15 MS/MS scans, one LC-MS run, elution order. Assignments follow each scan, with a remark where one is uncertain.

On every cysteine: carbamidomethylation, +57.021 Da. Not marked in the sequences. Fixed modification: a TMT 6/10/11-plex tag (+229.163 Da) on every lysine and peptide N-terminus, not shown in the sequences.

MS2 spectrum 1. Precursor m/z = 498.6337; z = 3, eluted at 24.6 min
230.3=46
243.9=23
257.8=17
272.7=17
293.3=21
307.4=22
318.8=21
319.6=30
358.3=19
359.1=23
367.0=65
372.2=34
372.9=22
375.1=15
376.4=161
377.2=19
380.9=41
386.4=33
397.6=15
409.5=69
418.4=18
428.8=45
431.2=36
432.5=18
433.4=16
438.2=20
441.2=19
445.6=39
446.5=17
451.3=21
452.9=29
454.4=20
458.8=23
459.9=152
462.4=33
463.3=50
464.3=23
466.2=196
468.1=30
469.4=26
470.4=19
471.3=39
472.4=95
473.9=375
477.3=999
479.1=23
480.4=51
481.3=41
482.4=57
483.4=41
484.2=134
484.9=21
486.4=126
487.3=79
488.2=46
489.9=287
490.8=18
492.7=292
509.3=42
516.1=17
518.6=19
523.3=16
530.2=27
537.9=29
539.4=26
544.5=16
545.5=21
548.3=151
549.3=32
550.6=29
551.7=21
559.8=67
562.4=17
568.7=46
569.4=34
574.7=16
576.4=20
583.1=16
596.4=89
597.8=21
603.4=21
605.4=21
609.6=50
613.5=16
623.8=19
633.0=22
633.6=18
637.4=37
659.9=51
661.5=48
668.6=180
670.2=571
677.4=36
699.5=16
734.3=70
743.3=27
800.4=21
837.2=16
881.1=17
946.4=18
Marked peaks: 376.4 y1 | 377.2 y1 iso1 | 473.9 b6++ | 477.3 y2 | 486.4 a2 | 492.7 prec-H2O+++ | 548.3 y3 | 549.3 y3 iso1 | 596.4 b3-NH3 | 677.4 y4 | 734.3 y5
Best match: RQVFGEATK - 0.99
Share of listed intensity explained: 37%
Specificity: one end was not made by the enzyme

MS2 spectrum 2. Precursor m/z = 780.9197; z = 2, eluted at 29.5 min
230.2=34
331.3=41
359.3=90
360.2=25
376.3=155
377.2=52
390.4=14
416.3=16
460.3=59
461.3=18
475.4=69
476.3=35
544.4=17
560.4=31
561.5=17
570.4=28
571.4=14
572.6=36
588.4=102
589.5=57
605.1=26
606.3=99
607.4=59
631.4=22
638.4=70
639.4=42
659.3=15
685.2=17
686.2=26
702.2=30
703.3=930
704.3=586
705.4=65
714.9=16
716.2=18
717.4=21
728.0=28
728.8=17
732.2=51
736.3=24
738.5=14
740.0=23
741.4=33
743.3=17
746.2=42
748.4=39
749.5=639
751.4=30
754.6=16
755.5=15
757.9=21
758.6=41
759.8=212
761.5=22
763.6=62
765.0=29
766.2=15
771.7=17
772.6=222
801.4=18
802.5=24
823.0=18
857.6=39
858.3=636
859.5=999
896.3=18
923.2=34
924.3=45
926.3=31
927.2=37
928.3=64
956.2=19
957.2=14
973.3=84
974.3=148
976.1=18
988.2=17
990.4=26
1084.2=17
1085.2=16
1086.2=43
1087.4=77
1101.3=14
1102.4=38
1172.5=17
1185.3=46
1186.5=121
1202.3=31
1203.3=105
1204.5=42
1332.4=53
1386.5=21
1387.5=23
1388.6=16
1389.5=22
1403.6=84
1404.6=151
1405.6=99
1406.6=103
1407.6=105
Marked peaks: 331.3 a1 | 359.3 b1 | 360.2 b1 iso1 | 376.3 y1 | 377.2 y1 iso1 | 460.3 b2 | 461.3 b2 iso1 | 475.4 y2 | 560.4 a3 | 570.4 b3-H2O | 588.4 b3 | 638.4 y3 | 686.2 b4-NH3 | 703.3 b4 | 858.3 y5
Best match: ETQN[Deamidated]GYYVK - 0.95
Share of listed intensity explained: 29%

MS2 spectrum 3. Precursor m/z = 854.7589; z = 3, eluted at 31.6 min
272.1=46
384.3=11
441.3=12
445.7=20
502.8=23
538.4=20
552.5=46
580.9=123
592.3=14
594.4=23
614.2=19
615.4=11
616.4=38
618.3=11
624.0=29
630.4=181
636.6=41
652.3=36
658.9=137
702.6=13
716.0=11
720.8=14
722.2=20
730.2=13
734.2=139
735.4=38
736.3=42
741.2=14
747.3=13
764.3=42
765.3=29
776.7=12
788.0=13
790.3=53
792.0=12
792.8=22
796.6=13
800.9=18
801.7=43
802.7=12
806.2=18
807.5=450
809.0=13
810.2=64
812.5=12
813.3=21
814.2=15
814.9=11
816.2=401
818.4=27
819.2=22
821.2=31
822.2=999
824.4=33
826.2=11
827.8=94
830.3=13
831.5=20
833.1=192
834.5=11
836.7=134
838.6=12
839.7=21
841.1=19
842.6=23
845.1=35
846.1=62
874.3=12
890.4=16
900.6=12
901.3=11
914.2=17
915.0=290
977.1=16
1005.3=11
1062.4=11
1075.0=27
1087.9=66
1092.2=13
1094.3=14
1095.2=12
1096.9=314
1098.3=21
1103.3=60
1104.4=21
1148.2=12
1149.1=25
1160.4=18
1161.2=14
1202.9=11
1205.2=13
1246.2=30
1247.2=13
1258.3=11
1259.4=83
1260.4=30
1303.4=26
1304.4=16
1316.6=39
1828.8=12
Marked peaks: 272.1 y2 | 502.8 b6++ | 580.9 b8++ | 630.4 b9++ | 652.3 y13++ | 658.9 b10++ | 734.2 y6 | 735.4 y6 iso1 | 764.3 b13++ | 792.8 b14++ | 822.2 prec-H3PO4+++ | 827.8 y18-H2O++ | 836.7 y18++ | 846.1 y7-NH3 | 915.0 b16++ | 1096.9 b20-H3PO4++ | 1259.4 b9 | 1260.4 b9 iso1 | 1303.4 y13 | 1316.6 b10 | 1828.8 b16
Best match: KSSEGGVGVGPGGGDEPPTS[Phospho]PR - 0.95
Share of listed intensity explained: 52%

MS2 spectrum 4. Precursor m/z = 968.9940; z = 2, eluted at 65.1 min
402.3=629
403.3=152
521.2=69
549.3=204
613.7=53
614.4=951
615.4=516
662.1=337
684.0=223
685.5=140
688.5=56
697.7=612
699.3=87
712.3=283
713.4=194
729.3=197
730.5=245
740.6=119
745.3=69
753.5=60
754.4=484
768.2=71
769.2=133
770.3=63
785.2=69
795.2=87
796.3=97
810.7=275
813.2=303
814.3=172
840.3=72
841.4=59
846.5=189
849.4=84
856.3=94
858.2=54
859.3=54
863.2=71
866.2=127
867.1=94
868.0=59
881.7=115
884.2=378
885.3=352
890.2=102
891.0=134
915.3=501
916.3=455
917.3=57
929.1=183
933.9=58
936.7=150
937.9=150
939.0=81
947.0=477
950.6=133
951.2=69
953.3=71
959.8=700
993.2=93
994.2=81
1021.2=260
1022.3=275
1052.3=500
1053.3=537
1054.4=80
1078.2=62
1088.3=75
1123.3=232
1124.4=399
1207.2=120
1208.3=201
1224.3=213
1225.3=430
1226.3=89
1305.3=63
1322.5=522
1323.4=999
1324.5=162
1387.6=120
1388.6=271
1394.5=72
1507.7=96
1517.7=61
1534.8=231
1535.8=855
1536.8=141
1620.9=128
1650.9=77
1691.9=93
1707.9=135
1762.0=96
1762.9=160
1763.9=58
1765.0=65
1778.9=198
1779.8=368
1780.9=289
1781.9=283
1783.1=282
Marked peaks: 402.3 b2 | 403.3 b2 iso1 | 521.2 a3 | 549.3 b3 | 614.4 y6 | 712.3 b4 | 729.3 y7 | 785.2 a5 | 795.2 b5-H2O | 813.2 b5 | 814.3 b5 iso1 | 840.3 y8-H2O | 856.3 a6 | 858.2 y8 | 866.2 b6-H2O | 884.2 b6 | 915.3 y9 | 959.8 prec-H2O++ | 1021.2 b7 | 1052.3 y10 | 1078.2 b8 | 1123.3 y11 | 1207.2 b9 | 1224.3 y12 | 1322.5 b10 | 1387.6 y13 | 1517.7 y14-NH3 | 1534.8 y14
Best match: GDFYTAHGEDALLAAR with an M+1 precursor - 0.99
Share of listed intensity explained: 34%

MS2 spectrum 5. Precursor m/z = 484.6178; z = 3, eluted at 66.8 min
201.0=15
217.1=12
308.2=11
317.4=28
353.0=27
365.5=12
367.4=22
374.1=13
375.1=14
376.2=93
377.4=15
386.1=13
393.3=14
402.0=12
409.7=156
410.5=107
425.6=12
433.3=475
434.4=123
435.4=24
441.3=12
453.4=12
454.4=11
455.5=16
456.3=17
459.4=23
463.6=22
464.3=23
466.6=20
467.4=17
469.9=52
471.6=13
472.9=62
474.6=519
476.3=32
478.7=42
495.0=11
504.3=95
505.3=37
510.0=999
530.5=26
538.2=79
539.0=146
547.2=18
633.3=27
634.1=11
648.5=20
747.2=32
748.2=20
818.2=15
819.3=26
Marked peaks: 353.0 y5++ | 376.2 y1 | 377.4 y1 iso1 | 409.7 b6++ or y6++ | 433.3 y2 | 434.4 y2 iso1 | 474.6 b7++ | 504.3 y3 | 505.3 y3 iso1 | 510.0 b8++ | 538.2 b9++ | 633.3 y4 | 634.1 y4 iso1 | 747.2 b5
Best match: SVMSLAEAGK with an M+1 precursor - 0.99
Share of listed intensity explained: 74%

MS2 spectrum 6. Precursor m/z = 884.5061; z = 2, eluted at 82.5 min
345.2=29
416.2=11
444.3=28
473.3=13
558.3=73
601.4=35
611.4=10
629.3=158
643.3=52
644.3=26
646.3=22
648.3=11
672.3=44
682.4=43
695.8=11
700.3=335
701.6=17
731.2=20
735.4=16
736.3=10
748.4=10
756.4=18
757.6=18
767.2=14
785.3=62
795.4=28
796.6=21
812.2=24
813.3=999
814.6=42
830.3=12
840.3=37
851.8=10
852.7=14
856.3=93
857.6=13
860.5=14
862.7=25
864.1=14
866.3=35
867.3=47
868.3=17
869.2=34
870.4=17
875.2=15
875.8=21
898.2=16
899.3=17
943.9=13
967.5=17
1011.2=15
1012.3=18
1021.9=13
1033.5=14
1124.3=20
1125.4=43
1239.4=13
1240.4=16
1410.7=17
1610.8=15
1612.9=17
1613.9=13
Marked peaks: 643.3 b4 | 644.3 b4 iso1
Best match: QGIDILYSGSQK with an M+1 precursor - 0.75; else other - 0.25

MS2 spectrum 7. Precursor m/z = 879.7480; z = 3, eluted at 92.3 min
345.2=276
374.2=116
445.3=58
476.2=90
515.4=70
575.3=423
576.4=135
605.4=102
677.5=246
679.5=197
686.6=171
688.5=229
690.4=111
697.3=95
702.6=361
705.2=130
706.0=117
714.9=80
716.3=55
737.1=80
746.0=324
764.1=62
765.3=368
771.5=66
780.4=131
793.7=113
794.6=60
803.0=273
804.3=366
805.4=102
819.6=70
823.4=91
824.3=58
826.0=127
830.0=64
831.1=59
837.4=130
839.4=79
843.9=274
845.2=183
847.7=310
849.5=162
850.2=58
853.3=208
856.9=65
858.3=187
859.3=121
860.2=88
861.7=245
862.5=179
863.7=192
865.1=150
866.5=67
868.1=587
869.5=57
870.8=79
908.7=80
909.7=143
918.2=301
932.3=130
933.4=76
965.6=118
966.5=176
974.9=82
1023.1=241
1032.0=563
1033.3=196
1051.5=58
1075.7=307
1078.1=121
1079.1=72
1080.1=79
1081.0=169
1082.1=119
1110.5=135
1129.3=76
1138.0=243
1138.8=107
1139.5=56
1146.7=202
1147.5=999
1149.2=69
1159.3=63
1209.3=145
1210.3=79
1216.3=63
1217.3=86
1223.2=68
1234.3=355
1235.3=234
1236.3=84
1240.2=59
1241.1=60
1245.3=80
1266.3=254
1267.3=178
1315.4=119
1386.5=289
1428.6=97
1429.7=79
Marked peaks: 345.2 b1 | 476.2 y4 | 575.3 y5 | 576.4 y5 iso1 | 686.6 y12++ | 690.4 y6 | 702.6 b10++ | 705.2 b4 | 714.9 y13++ | 746.0 b11++ | 765.3 y20+++ | 780.4 y14++ | 803.0 b12++ | 804.3 b5 | 805.4 b5 iso1 | 837.4 y15++ | 853.3 b13++ | 918.2 b14++ | 932.3 y8 | 933.4 y8 iso1 | 974.9 b15++ | 1032.0 b16++ | 1033.3 y9 | 1147.5 y10 | 1209.3 b8 | 1210.3 b8 iso1 | 1234.3 y11 | 1235.3 y11 iso1 | 1266.3 b9 | 1267.3 b9 iso1 | 1428.6 y13 | 1429.7 y13 iso1
Best match: N[Deamidated]SCIVCNMGHSNTEIDVTSLR - 0.99
Share of listed intensity explained: 46%

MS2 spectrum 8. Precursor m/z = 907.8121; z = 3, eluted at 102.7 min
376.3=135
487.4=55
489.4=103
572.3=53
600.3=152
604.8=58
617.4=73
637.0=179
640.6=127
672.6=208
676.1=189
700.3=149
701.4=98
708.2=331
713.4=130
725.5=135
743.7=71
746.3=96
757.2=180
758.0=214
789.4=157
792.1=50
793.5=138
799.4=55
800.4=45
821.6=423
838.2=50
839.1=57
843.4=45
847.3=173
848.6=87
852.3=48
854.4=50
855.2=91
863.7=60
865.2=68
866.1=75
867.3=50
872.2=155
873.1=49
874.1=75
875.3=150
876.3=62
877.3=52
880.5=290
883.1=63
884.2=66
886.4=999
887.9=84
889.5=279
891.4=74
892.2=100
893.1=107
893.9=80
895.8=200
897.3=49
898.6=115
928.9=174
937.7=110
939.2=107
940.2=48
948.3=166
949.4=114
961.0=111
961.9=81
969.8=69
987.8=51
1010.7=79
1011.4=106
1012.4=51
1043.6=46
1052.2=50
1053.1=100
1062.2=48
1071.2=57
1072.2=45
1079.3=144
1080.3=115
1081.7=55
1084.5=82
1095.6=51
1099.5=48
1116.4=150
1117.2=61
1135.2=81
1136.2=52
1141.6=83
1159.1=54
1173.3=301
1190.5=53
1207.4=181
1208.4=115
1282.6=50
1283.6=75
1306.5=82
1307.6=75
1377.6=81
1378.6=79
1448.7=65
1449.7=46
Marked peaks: 376.3 y1 | 489.4 y2 | 637.0 b10++ | 672.6 b11++ or y16+++ | 708.2 b12++ | 746.3 y4 | 757.2 b13++ | 792.1 b6 | 793.5 y12++ | 821.6 b14++ | 847.3 y5 | 891.4 y14++ | 937.7 b16++ | 939.2 b7 | 940.2 b7 iso1 | 948.3 y6 | 949.4 y6 iso1 | 987.8 b17++ | 1079.3 y7 | 1080.3 y7 iso1 | 1116.4 b19++ | 1135.2 b9 | 1136.2 b9 iso1 | 1173.3 b20++ | 1190.5 y8-NH3 | 1207.4 y8 | 1208.4 y8 iso1 | 1306.5 y9 | 1307.6 y9 iso1 | 1377.6 y10 | 1378.6 y10 iso1 | 1448.7 y11 | 1449.7 y11 iso1
Best match: AGPSYSM[Oxidation]PVHAAVQMTTEQLK with an M+1 precursor - 0.95; else AGP[Oxidation]SYSMPVHAAVQMTTEQLK with an M+1 precursor - 0.05
Share of listed intensity explained: 38%

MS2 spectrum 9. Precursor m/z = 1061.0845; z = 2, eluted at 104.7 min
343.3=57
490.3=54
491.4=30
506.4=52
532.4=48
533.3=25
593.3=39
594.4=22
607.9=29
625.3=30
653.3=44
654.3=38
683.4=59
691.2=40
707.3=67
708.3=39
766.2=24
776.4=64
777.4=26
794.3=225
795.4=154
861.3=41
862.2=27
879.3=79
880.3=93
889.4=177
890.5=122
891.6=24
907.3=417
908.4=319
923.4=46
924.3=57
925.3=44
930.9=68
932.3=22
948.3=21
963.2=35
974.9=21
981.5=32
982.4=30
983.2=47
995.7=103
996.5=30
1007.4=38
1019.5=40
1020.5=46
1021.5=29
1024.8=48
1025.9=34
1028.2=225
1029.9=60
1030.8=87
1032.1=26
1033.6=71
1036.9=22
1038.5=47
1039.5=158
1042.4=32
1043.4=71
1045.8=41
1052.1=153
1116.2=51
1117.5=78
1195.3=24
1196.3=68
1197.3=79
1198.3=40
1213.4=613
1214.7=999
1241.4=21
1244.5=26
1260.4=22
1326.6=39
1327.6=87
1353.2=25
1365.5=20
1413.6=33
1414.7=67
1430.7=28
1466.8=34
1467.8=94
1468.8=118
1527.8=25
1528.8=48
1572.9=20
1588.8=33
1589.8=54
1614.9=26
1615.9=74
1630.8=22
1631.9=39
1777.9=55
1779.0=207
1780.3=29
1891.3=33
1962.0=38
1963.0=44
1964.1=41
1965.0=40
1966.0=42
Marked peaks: 343.3 b1 | 593.3 b3 | 691.2 y7 | 707.3 b4 | 708.3 b4 iso1 | 766.2 a5 | 776.4 b5-H2O | 794.3 b5 | 861.3 y9 | 862.2 y9 iso1 | 879.3 a6 | 880.3 y18-H2O++ | 889.4 b6-H2O or y18++ | 907.3 b6 | 932.3 y10 | 1019.5 y11 | 1213.4 y13 | 1241.4 b10-H2O | 1326.6 y14 | 1413.6 y15 | 1527.8 y16 | 1777.9 y18
Best match: IYSNSLPPSAAVAASSSLR with an M+1 precursor - 0.85; else IYSN[Deamidated]SLPPSAAVAASSSLR - 0.15
Share of listed intensity explained: 29%

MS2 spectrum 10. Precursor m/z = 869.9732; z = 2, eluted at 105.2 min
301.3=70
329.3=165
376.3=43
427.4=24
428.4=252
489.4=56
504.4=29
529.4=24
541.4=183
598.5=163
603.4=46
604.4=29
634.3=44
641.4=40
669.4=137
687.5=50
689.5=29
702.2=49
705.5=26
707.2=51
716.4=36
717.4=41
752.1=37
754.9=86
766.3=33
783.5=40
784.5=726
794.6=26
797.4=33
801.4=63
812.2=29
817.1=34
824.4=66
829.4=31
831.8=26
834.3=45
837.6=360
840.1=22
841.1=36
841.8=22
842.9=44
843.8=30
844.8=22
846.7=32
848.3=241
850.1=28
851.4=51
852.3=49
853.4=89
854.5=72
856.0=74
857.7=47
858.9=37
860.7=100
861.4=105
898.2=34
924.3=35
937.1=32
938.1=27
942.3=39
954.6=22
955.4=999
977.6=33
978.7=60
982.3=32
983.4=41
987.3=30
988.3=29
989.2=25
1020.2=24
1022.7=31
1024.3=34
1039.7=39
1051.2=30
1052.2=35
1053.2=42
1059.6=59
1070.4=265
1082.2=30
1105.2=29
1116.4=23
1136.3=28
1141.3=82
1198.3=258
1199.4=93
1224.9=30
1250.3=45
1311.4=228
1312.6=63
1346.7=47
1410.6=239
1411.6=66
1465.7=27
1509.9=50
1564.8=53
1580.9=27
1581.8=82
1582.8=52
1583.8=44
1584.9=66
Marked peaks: 301.3 a1 | 329.3 b1 | 428.4 b2 | 541.4 b3 | 598.5 b4 | 634.3 y5 | 641.4 a5 | 669.4 b5 | 766.3 b6-H2O | 784.5 b6 | 797.4 y6 | 824.4 b7-NH3 | 860.7 prec-H2O++ | 955.4 y8 | 1070.4 y9 | 1141.3 y10 | 1198.3 y11 | 1199.4 y11 iso1 | 1311.4 y12 | 1312.6 y12 iso1 | 1410.6 y13 | 1411.6 y13 iso1 | 1465.7 b12 | 1564.8 b13
Best match: VVLGAN[Deamidated]GTYSCLVR - 0.99
Share of listed intensity explained: 55%

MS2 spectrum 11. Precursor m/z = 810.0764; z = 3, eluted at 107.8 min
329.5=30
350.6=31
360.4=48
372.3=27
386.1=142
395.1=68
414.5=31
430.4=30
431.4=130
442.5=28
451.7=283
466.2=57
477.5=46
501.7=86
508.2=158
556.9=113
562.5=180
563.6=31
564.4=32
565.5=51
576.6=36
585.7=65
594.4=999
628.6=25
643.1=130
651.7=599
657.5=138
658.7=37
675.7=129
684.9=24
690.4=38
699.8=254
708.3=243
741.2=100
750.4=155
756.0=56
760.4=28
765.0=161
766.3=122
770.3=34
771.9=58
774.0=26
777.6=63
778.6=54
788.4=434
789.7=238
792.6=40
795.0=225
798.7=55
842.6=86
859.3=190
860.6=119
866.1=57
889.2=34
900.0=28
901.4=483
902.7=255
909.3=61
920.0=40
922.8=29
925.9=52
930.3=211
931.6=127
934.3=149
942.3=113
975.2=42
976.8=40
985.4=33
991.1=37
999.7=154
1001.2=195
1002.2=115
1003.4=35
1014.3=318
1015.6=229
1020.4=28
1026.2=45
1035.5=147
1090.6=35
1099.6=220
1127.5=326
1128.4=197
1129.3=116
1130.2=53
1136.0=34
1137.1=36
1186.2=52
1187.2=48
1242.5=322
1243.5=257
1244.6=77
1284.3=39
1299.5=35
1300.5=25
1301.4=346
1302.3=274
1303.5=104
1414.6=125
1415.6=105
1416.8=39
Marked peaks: 651.7 y12++ or y18+++ | 708.3 y13++ | 750.4 b12++ | 770.3 b5-H2O | 788.4 b5 | 859.3 y7 | 901.4 b6 | 930.3 y8 | 934.3 b15++ | 999.7 b16++ | 1001.2 y9 | 1002.2 y9 iso1 | 1014.3 b7 | 1035.5 b17++ | 1127.5 b8 or b19++ | 1242.5 b9 | 1243.5 b9 iso1 | 1299.5 b10 | 1300.5 b10 iso1 | 1301.4 y12 | 1302.3 y12 iso1 | 1414.6 y13 | 1415.6 y13 iso1
Best match: CSPTLLLLN[Deamidated]GQAACHMAQGR - 0.85; else CSPTLLLLNGQ[Deamidated]AACHMAQGR - 0.05
Share of listed intensity explained: 42%

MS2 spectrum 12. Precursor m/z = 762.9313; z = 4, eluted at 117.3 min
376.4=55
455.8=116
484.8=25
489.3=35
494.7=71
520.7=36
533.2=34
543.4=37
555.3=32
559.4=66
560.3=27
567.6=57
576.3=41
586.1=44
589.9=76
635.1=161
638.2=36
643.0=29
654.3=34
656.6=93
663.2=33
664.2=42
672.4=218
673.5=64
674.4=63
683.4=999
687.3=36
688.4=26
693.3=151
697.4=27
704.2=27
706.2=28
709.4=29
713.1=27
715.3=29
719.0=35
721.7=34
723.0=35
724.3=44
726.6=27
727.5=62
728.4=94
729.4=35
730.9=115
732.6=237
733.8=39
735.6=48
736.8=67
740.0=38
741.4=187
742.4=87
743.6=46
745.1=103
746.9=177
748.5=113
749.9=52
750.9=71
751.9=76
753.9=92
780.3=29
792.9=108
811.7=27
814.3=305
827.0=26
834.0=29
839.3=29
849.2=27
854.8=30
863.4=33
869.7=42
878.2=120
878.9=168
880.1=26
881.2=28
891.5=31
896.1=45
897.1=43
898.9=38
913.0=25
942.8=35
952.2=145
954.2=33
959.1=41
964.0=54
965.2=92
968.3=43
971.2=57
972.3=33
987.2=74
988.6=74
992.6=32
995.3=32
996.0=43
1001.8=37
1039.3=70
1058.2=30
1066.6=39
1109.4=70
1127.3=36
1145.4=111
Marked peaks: 559.4 b3 | 560.3 b3 iso1 | 672.4 b4 | 673.5 b4 iso1 | 683.4 y8++ | 693.3 y14+++ | 732.6 y9++ | 741.4 b5-H2O | 742.4 b5-H2O iso1 | 792.9 b12++ or y17+++ | 814.3 y10++ | 878.9 y11++ | 952.2 y12++ | 1145.4 y16++ or b9
Best match: DTLLSPDSSFEYVPPKPKPSR with an M+1 precursor - 0.99
Share of listed intensity explained: 40%

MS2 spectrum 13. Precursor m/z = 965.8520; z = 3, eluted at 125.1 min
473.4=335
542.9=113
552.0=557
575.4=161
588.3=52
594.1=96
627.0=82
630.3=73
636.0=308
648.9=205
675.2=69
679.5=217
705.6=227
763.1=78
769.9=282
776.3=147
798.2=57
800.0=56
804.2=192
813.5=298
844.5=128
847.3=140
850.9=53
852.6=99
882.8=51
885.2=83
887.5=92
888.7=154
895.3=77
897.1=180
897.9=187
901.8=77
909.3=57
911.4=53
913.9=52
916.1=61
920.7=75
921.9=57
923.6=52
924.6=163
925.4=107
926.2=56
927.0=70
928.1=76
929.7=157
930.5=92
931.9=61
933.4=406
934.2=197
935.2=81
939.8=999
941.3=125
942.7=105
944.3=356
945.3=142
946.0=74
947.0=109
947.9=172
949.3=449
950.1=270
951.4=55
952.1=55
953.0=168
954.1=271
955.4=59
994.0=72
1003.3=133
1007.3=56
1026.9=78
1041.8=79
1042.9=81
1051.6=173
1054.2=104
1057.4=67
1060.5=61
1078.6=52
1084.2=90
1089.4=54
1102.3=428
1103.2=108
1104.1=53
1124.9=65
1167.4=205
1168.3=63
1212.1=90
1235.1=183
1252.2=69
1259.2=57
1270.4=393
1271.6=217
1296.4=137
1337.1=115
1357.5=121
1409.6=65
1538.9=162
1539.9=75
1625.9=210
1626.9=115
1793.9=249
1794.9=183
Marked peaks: 473.4 y2 | 552.0 y9++ | 588.3 y3 | 636.0 y11++ | 675.2 y4 | 679.5 y12++ | 769.9 b12++ | 776.3 y5 | 813.5 b13++ | 847.3 y6 | 1051.6 b19-H2O++ | 1060.5 b19++ | 1089.4 y20-H2O++ | 1102.3 y9 | 1103.2 y9 iso1 | 1167.4 b9 | 1168.3 b9 iso1 | 1212.1 b22++ | 1270.4 y11 | 1271.6 y11 iso1 | 1296.4 b10 | 1357.5 y12 | 1409.6 b11 | 1793.9 b15 | 1794.9 b15 iso1
Best match: IQNDGPVTIELESPAPGTATSDPK - 0.99
Share of listed intensity explained: 34%
Specificity: one end was not made by the enzyme

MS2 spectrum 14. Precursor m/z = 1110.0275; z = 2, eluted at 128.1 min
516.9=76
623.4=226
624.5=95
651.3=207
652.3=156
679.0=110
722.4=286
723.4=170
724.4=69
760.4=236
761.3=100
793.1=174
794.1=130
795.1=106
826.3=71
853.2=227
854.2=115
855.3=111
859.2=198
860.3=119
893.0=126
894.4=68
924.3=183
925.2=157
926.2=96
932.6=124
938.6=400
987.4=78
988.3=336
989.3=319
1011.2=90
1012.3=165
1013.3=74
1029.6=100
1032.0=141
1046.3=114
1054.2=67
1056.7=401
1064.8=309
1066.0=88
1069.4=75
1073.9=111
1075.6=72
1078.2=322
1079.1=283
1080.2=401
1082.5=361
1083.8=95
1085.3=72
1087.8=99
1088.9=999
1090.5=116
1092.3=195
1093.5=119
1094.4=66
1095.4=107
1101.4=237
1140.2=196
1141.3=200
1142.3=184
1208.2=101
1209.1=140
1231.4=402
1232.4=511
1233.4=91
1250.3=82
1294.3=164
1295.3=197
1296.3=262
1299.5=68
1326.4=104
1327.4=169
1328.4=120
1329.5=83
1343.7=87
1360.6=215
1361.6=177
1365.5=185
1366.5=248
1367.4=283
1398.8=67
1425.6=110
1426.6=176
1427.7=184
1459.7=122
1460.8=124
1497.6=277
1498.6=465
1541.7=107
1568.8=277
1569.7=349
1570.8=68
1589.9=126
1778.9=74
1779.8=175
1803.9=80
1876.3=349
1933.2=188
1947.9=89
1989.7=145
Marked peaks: 623.4 a5 | 651.3 b5 | 679.0 y5 | 722.4 b6 | 723.4 b6 iso1 | 853.2 b7 | 854.2 b7 iso1 | 924.3 b8 | 938.6 y16++ | 1208.2 y9 | 1295.3 y10 | 1326.4 b11 | 1366.5 y11 | 1425.6 b12 | 1497.6 y12 | 1568.8 y13 | 1778.9 y15 | 1947.9 b16
Best match: GGPPLAMASEWVN[Deamidated]CSCPR - 0.70; else other - 0.30

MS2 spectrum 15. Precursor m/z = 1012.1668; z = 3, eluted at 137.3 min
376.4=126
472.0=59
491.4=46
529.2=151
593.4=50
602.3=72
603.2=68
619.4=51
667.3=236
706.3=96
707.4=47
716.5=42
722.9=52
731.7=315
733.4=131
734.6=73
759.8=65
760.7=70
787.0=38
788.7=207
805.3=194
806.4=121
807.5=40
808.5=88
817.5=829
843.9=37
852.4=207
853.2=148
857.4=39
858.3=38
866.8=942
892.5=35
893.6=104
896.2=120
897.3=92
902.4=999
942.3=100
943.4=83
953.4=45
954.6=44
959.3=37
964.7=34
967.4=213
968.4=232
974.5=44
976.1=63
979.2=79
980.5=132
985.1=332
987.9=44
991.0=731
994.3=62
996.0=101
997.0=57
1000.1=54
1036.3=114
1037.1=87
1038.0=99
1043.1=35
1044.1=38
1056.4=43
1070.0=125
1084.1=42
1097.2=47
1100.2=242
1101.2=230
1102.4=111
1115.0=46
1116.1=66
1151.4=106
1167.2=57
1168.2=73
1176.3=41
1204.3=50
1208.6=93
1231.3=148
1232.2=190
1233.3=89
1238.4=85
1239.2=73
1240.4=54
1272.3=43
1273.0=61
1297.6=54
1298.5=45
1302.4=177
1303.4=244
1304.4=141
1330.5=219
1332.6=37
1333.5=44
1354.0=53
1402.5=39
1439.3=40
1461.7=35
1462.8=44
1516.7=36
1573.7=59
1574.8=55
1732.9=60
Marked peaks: 529.2 b7++ | 593.4 b3 | 619.4 y3 | 667.3 b9++ | 706.3 b4 | 707.4 b4 iso1 | 731.7 b10++ | 733.4 y4 | 787.0 y13++ | 788.7 b12++ | 805.3 b5 | 806.4 b5 iso1 | 817.5 b13++ | 866.8 b14++ | 893.6 b15-H2O++ | 896.2 y5 | 902.4 b15++ | 942.3 b6 | 968.4 b16++ | 980.5 y16-H2O++ | 1038.0 y17-H2O++ | 1070.0 b18++ | 1100.2 y7 | 1151.4 b19++ | 1204.3 b8 | 1208.6 b20++ | 1231.3 y8 | 1302.4 y9 | 1303.4 y21++ | 1330.5 b22++ | 1333.5 b9 | 1462.8 b10
Best match: VTYLVHN[Deamidated]FEEGGGVAMGM[Oxidation]YNQDK - 0.65; else other - 0.35

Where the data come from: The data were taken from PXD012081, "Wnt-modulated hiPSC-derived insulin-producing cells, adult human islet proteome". Species: Homo sapiens. Protease for the digest: trypsin. Acquired on Orbitrap Fusion with CID. Fragment masses are of low resolution, good to about 0.5 m/z.